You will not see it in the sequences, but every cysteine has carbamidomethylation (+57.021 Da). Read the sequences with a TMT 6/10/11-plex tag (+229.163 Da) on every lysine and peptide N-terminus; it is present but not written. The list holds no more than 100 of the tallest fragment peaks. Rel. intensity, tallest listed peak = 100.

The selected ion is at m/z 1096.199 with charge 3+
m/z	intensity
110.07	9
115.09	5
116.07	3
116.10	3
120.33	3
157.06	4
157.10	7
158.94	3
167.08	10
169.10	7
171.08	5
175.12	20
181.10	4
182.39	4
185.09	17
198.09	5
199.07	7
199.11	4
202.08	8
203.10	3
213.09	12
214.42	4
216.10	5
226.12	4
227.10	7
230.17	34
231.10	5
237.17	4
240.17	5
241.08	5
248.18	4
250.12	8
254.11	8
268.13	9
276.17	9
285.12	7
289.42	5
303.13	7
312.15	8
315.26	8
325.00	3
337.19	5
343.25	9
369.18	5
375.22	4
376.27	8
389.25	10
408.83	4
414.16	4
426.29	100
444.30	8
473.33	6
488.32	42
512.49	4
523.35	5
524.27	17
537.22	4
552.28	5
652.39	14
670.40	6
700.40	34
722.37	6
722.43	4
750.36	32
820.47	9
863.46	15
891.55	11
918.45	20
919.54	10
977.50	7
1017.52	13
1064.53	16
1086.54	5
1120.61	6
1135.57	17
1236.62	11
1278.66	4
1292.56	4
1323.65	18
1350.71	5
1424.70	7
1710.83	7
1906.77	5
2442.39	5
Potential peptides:
  IT[Phospho]PEPAVSNTEEPSTTSTASNYPDVLTR	almost certain, 99%
Modifications: phosphorylation on T2; Formula: C134[13C]4H222N34[15N]O55P; Monoisotopic mass: 3285.5493 Da; Backbone bonds with an ion: 17 of 27; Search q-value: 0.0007; Protein match: Nuclear pore complex protein Nup153 (NUP153, P49790); Measured neutral mass: 3285.575 Da; Residues the ladder does not order: P3-E4, P5-A6, S8-T15, P23-D24
Labelled peaks: 426.29 -> b2-98, 488.32 -> y4, 700.40 -> y6, 230.17 -> whole tag, 750.36 -> b4, 175.12 -> y1, 918.45 -> b6, 1323.65 -> y12, 524.27 -> b2, 1135.57 -> y10, 185.09 -> int. PS, 1064.53 -> y9, 863.46 -> y7, 652.39 -> b4-98, 1017.52 -> b7, 213.09 -> int. PD, 1236.62 -> y11, 389.25 -> y3, 167.08 -> int. PS-18, 919.54 -> b7-98, 820.47 -> b6-98, 276.17 -> y2, 343.25 -> b1, 202.08 -> int. SN, 315.26 -> a1, 312.15 -> int. PDV, 977.50 -> y8, 303.13 -> int. SNT, 1424.70 -> y13, 227.10 -> int. PE, 157.10 -> int. PS-28, 285.12 -> int. SNT-18, 169.10 -> int. PA, 722.37 -> a4, 1120.61 -> b9-98, 216.10 -> int. NT, 231.10 -> int. TE, 1350.71 -> b11-98, 523.35 -> b3-98, 1086.54 -> b8-18, 198.09 -> int. NT-18, 199.11 -> int. PE-28, 203.10 -> int. TT

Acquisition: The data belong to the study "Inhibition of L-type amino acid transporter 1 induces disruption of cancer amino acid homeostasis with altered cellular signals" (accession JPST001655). Organism(s): Homo sapiens. Sample conditions: material: biliary tract cancer cells; strain: KKU-100; time: 15 min; extract: Fe(III)-IMAC phosphopeptide enrichment. Enzyme used for proteolysis: trypsin. Mass spectrometer used: Q Exactive.